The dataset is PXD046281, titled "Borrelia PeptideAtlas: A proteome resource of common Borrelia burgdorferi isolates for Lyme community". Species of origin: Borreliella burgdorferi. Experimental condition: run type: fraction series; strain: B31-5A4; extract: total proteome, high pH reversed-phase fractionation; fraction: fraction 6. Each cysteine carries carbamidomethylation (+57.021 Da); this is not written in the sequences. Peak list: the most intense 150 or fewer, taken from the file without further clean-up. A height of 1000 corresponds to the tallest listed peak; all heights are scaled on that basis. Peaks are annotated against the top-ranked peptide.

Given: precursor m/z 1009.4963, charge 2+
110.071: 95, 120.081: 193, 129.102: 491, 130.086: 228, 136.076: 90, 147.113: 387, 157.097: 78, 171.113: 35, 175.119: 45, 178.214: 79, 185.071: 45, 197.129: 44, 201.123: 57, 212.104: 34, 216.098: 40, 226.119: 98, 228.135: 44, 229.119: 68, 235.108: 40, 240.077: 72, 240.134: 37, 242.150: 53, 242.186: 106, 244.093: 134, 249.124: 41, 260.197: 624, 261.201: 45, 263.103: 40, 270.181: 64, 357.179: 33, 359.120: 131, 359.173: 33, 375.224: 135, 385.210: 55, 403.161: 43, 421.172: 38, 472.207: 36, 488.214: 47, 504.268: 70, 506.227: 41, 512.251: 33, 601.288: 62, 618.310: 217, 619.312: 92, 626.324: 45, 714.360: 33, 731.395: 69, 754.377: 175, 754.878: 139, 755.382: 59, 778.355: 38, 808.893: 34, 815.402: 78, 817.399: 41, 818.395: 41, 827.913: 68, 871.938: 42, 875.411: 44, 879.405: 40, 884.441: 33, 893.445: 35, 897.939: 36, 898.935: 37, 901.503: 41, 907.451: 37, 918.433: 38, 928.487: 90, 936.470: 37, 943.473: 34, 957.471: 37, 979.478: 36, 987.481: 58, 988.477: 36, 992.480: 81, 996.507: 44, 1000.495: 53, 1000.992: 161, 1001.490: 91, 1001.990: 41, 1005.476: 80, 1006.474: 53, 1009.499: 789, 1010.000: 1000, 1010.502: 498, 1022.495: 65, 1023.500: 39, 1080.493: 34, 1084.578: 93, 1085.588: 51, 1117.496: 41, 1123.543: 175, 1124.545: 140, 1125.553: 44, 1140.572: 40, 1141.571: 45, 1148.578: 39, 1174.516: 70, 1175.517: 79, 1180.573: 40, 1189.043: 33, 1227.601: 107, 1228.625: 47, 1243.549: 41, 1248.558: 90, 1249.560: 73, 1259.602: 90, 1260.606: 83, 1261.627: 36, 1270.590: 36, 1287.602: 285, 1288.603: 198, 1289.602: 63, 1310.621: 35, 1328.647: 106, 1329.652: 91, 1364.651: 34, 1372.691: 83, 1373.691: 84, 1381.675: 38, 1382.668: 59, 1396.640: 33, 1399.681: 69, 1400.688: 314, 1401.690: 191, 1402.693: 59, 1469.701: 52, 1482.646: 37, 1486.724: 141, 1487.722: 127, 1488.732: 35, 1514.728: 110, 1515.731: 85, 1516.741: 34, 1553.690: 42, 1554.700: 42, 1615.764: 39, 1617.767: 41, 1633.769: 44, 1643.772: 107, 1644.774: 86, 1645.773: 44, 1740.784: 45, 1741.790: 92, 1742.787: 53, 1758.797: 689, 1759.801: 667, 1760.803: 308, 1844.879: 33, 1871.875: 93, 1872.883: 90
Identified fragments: no ion series assigned
Suggested sequence: unidentified
Neutral mass: 2016.978 Da